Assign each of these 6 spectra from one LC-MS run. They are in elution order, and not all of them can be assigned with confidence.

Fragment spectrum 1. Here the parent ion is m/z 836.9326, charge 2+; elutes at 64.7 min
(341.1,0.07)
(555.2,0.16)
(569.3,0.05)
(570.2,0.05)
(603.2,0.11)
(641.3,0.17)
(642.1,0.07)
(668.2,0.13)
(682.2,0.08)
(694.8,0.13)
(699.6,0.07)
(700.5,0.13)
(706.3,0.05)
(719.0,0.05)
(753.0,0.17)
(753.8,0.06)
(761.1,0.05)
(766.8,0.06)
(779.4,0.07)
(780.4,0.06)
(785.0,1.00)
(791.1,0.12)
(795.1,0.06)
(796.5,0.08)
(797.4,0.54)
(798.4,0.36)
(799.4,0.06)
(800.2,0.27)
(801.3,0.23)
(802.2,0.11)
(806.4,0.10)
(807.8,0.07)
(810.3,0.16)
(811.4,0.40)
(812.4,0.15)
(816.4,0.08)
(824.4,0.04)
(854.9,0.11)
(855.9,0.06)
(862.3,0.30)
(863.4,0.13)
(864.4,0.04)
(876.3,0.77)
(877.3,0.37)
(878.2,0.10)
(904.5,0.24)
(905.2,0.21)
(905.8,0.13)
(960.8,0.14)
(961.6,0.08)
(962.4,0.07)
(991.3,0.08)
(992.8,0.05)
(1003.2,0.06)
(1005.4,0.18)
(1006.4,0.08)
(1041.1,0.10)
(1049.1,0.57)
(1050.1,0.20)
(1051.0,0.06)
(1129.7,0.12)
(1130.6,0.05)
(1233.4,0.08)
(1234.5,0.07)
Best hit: [Carbamidomethyl]-AVLVDLEPGTMDSIR (0.35) or anything else (0.65)
Precursor neutral mass: 1671.851 Da
Interpreted peaks:
876.3 → y8
1005.4 → y9
1233.4 → y11
341.1 → b3
555.2 → b5
668.2 → b6
797.4 → b7
603.2 → y5-H2O
798.4 → b7 M+1
877.3 → y8 M+1
1006.4 → y9 M+1
1234.5 → y11 M+1

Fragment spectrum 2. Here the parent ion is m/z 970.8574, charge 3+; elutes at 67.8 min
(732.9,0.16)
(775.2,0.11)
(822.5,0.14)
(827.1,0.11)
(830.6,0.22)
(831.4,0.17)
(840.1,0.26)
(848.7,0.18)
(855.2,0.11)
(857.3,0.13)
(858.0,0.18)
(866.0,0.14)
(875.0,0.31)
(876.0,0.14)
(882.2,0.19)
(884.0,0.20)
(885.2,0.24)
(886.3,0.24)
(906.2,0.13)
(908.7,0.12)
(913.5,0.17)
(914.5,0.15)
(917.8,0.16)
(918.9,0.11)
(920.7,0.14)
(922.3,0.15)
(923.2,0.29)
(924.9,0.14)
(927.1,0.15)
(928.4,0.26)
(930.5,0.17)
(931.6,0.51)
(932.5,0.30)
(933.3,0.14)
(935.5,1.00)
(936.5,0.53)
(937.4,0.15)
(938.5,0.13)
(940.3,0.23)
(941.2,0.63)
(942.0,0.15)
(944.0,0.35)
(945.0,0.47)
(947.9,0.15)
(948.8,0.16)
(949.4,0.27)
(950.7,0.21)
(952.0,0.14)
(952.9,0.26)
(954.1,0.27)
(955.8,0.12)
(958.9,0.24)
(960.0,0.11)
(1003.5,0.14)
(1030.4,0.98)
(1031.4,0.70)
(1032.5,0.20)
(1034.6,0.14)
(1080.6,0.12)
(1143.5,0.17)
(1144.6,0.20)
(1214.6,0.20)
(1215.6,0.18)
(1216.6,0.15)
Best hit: no confident match
Precursor neutral mass: 2909.550 Da

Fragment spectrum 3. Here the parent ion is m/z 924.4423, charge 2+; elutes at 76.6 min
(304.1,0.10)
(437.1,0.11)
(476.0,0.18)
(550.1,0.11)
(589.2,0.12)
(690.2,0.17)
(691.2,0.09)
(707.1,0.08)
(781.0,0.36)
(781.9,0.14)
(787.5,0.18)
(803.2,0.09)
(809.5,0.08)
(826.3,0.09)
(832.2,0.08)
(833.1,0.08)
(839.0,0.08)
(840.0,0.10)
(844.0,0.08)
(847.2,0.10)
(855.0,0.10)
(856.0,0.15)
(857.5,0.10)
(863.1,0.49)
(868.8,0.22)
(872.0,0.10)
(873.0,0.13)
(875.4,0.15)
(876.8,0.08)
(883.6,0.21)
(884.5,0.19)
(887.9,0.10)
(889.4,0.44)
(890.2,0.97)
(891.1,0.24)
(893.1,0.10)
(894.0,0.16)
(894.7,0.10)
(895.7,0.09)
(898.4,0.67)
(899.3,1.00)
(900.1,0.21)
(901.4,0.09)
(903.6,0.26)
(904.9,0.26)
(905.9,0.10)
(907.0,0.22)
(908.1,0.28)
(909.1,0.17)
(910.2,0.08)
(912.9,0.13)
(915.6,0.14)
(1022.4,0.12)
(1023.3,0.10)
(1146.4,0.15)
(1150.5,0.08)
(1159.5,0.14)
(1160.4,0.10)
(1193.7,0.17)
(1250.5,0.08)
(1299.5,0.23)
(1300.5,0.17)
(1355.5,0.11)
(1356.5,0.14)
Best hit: [Carbamidomethyl]-DDPLTNLNTAFDVAER (0.30) or anything else (0.70)
Precursor neutral mass: 1846.870 Da
Interpreted peaks:
304.1 → y2
589.2 → y5
1022.4 → y9
781.0 → y14 2+
826.3 → b7
809.5 → b7-NH3
915.6 → parent-H2O 2+
1023.3 → y9 M+1

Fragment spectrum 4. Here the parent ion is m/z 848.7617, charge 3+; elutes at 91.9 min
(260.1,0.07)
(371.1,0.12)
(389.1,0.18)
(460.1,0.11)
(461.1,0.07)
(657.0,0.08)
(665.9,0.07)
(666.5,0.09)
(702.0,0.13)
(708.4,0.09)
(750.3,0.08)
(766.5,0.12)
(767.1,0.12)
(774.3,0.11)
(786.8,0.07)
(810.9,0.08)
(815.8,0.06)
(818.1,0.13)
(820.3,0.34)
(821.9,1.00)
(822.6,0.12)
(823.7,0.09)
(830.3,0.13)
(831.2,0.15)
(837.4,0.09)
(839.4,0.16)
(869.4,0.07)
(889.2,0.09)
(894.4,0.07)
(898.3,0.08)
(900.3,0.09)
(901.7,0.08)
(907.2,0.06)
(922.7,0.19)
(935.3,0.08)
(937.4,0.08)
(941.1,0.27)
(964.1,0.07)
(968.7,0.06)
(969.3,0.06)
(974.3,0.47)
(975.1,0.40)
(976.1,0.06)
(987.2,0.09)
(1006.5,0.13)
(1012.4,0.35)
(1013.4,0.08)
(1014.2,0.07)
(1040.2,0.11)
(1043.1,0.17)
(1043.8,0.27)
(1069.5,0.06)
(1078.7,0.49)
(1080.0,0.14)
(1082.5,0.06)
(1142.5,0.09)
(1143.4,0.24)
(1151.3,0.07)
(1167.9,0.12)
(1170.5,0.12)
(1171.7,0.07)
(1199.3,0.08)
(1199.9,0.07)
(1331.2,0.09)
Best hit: [Carbamidomethyl]-LEGDSTDLSDQIAELQAQIAELK (0.25) or LEGDSTDLSD[Carbamidomethyl]QIAELQAQIAELK (0.10) or anything else (0.65)
Localization is not certain.
Precursor neutral mass: 2543.263 Da
Interpreted peaks, taking the likeliest candidate:
260.1 → y2
389.1 → y3
460.1 → y4
900.3 → y8
1142.5 → y10
666.5 → b12 2+
702.0 → b13 2+
766.5 → b14 2+
922.7 → b17 2+
1043.1 → b19 2+
1078.7 → b20 2+
1143.4 → b21 2+
1199.9 → b22 2+
1069.5 → b20-H2O 2+

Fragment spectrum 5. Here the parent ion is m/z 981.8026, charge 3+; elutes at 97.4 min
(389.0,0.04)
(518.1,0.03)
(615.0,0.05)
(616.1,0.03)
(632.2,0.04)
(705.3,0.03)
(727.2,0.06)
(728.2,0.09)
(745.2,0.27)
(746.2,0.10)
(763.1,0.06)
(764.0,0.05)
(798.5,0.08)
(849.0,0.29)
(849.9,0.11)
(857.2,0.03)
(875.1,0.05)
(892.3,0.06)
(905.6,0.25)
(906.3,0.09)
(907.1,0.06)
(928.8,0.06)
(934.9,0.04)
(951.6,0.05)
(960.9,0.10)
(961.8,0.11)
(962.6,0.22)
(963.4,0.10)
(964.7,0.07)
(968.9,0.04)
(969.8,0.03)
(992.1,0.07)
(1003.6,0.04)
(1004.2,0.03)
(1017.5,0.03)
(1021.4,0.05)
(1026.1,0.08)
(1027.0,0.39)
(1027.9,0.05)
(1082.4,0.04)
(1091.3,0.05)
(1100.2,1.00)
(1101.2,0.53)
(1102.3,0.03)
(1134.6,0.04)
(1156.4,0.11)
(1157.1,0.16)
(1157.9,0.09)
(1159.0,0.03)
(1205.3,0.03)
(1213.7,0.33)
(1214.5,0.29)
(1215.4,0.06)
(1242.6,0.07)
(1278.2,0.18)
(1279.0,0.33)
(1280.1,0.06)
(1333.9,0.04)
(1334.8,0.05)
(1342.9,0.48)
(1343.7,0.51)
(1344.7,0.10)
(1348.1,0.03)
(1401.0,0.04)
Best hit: [Carbamidomethyl]-SDEENLFEIITADEVHYYLQAATSK (0.70) or anything else (0.30)
Precursor neutral mass: 2942.386 Da
Interpreted peaks:
705.3 → y12 2+
763.1 → y13 2+
798.5 → y14 2+
849.0 → y15 2+
905.6 → y16 2+
961.8 → y17 2+
1100.2 → y19 2+
1156.4 → y20 2+
1213.7 → y21 2+
1278.2 → y22 2+
1342.9 → y23 2+
389.0 → b3
518.1 → b4
632.2 → b5
745.2 → b6
892.3 → b7
1021.4 → b8
1134.6 → b9
727.2 → b6-H2O
746.2 → b6 M+1

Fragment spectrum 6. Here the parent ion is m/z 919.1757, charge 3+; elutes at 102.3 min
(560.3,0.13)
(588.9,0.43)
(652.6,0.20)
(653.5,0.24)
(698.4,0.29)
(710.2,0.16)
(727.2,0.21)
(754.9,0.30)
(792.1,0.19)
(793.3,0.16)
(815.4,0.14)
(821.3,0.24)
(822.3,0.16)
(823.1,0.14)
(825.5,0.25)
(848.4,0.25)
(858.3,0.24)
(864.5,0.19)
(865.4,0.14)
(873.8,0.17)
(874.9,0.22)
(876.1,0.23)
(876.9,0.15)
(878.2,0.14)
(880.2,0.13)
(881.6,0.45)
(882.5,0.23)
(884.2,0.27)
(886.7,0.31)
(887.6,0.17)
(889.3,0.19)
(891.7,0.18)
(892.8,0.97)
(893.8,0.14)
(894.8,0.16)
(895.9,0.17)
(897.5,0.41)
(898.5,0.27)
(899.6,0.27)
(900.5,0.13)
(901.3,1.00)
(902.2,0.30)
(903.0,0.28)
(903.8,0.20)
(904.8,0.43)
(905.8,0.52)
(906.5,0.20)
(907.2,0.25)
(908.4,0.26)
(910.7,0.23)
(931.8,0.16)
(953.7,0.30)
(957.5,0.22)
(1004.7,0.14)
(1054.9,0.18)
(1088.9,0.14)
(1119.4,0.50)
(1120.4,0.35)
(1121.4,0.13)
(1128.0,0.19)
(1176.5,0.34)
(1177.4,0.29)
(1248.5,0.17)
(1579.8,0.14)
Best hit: no peptide assigned
Precursor neutral mass: 2754.505 Da

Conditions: Digestion was done with trypsin. Peptides were fragmented with CID. Expect fragment mass errors of up to 0.5 m/z.